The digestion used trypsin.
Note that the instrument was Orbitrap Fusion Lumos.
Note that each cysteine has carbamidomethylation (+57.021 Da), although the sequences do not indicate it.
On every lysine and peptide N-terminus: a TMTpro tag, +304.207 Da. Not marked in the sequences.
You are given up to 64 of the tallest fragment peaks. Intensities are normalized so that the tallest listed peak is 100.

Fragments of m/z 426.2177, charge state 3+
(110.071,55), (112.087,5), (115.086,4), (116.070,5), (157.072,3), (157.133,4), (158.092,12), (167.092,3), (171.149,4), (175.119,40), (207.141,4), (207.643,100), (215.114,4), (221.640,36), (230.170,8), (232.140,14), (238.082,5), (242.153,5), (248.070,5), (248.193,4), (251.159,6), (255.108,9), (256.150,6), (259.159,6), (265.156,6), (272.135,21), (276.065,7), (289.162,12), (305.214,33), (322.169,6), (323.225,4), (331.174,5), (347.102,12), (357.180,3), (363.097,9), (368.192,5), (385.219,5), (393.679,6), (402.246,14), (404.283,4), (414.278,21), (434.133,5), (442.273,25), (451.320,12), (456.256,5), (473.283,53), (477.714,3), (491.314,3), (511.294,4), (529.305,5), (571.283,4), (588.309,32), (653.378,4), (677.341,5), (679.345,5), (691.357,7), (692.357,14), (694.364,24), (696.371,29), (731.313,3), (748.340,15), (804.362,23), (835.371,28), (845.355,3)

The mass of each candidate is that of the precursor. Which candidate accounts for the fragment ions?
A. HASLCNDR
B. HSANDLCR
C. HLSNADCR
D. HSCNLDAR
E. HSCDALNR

Candidate E.

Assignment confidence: near certain, 99%
Peak labels: 110.07 [H immonium]; 473.28 [y4]; 175.12 [y1]; 221.64 [b1++]; 305.21 [tag ion]; 588.31 [y5]; 835.37 [y7]; 442.27 [b1]; 804.36 [b4]; 414.28 [a1]; 272.14 [y2-NH3]; 748.34 [y6]; 402.25 [y3]; 347.10 [int(CDA)]; 289.16 [y2]; 158.09 [y1-NH3]; 363.10 [int(SCD)]; 276.07 [int(CD)]; 393.68 [b4-H2O++]; 265.16 [b2++]; 256.15 [b2-H2O++]; 248.07 [int(SC)]; 385.22 [y3-NH3]; 112.09 [R-NH3 immonium]; 529.31 [b2]; 434.13 [int(SCDA)]; 456.26 [y4-NH3]; 511.29 [b2-H2O]; 571.28 [y5-NH3]; 731.31 [y6-NH3]